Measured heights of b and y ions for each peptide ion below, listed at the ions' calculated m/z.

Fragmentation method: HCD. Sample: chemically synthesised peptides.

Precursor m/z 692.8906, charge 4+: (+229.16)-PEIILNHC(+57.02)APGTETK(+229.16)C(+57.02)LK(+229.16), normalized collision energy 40
376.2757	73	y1
456.2656	71	b2
489.3598	15	y2
503.8278	3	y4++
523.8134	15	b7++
554.3516	12	y5++
569.3496	100	b3
603.8287	2	b8++
618.8729	5	y6++
639.3473	2	b9++
649.3904	23	y3
669.3968	8	y7++
682.4337	93	b4
697.9075	15	y8++
707.3907	3	b15+++
746.4339	61	y9++
781.9525	13	y10++
795.5178	64	b5
861.9678	6	y11++
909.5607	72	b6
1006.6483	3	y4
1046.6196	4	b7
1491.8605	4	y9

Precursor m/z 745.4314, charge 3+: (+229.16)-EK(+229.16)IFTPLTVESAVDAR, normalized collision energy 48
175.1190	29	y1
246.1561	100	y2
358.7390	22	b2++
359.2128	11	b1
361.1830	4	y3
415.2810	18	b3++
460.2514	1	y4
488.8152	23	b4++
531.2885	1	y5
539.3391	19	b5++
587.8654	2	b6++
618.3206	8	y6
644.4075	7	b7++
694.9313	2	b8++
716.4707	8	b2
747.3632	3	y7
829.5547	3	b3
846.4316	3	y8
947.4792	3	y9
976.6232	3	b4
1060.5634	1	y10
1077.6709	2	b5
1157.6161	3	y11

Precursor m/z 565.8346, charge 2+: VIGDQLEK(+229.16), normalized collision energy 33
213.1598	33	b2
270.1812	7	b3
373.7341	4	y4++
376.2757	81	y1
385.2082	7	b4
505.3183	100	y2
516.3004	11	y7++
618.4024	63	y3
746.4610	22	y4
861.4879	7	y5
918.5094	70	y6

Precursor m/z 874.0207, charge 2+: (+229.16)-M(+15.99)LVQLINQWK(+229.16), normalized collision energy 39
376.2757	100	y1
377.2056	44	b1
490.2897	24	b2
562.3550	69	y2
589.3581	20	b3
690.4136	29	y3
717.4167	19	b4
804.4565	61	y4
830.5007	14	b5
917.5406	31	y5
943.5848	5	b6
1030.6246	20	y6
1057.6277	3	b7
1158.6832	20	y7
1257.7517	10	y8
1370.8357	5	y9

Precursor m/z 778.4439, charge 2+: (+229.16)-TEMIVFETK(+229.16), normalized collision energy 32
331.2179	32	b1
376.2757	47	y1
460.2605	77	b2
477.3234	70	y2
591.3010	87	b3
606.3660	35	y3
704.3850	100	b4
753.4344	91	y4
803.4534	82	b5
852.5028	81	y5
950.5219	31	b6
965.5869	36	y6
1079.5645	43	b7
1096.6274	34	y7
1180.6122	13	b8
1225.6699	24	y8

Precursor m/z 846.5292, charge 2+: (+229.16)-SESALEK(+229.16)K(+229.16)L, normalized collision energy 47
317.2022	74	b1
446.2448	75	b2
489.3598	50	y2
533.2769	84	b3
604.3140	100	b4
717.3980	59	b5
846.4406	62	b6
846.6177	27	y3
975.6603	14	y4
1203.6985	16	b7

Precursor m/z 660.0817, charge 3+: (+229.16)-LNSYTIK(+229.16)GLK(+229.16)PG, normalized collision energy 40
173.0921	40	y2
343.2543	100	b1
457.2972	53	b2
529.3604	36	y6++
530.3500	58	y3
544.3292	53	b3
585.9023	19	y7++
636.4262	17	y8++
639.8947	43	b7++
643.4340	16	y4
668.4055	50	b8++
700.4555	61	y5
707.3926	38	b4
717.9579	16	y9++
724.9475	43	b9++
761.4739	12	y10++
808.4402	52	b5
818.4954	34	y11++
921.5243	24	b6
1057.7134	15	y6
1170.7975	3	y7
1271.8451	6	y8
1278.7822	6	b7
1335.8037	8	b8

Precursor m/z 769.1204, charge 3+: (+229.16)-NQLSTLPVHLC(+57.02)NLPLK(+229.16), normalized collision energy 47
344.2131	23	b1
376.2757	100	y1
472.2717	62	b2
489.3598	18	y2
585.3558	45	b3
586.4125	78	y3
610.3535	2	b9++
672.3878	45	b4
699.4966	9	y4
773.4355	78	b5
813.5396	4	y5
886.5195	62	b6
973.5702	6	y6
983.5723	9	b7
1082.6407	16	b8

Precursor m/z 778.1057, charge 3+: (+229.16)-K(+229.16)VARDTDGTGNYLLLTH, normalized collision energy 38
156.0768	95	y1
257.1244	34	y2
370.2085	6	y3
457.3210	3	b4++
483.2926	3	y4
514.8345	10	b5++
587.4281	6	b1
622.8718	42	b7++
651.3825	2	b8++
686.4965	1	b2
701.9064	2	b9++
730.4171	11	b10++
787.4385	100	b11++
868.9702	59	b12++
925.5123	29	b13++
982.0543	10	b14++
1244.7363	3	b7

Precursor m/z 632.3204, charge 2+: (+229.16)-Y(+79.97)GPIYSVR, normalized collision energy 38
175.1190	100	y1
274.1874	11	y2
361.2194	19	y3
473.1999	21	b1
524.2827	23	y4
530.2213	18	b2
627.2741	6	b3
734.4196	11	y6
740.3582	55	b4
791.4410	19	y7
903.4215	22	b5
990.4535	10	b6
1089.5220	13	b7

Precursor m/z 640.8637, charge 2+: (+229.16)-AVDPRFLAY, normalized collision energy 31
301.2073	3	b1
400.2757	2	b2
515.3027	100	b3
766.4246	67	y6

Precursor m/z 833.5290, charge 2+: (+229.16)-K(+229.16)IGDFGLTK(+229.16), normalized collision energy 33
376.2757	43	y1
436.7839	10	b4++
477.3234	30	y2
510.3181	1	b5++
538.8289	3	b6++
587.4281	63	b1
590.4075	7	y3
595.3709	5	b7++
645.8947	5	b8++
647.4290	16	y4
700.5121	22	b2
757.5336	6	b3
794.4974	91	y5
872.5605	100	b4
909.5243	6	y6
966.5458	24	y7
1019.6290	6	b5
1076.6505	5	b6
1079.6299	28	y8
1189.7345	10	b7
1290.7822	8	b8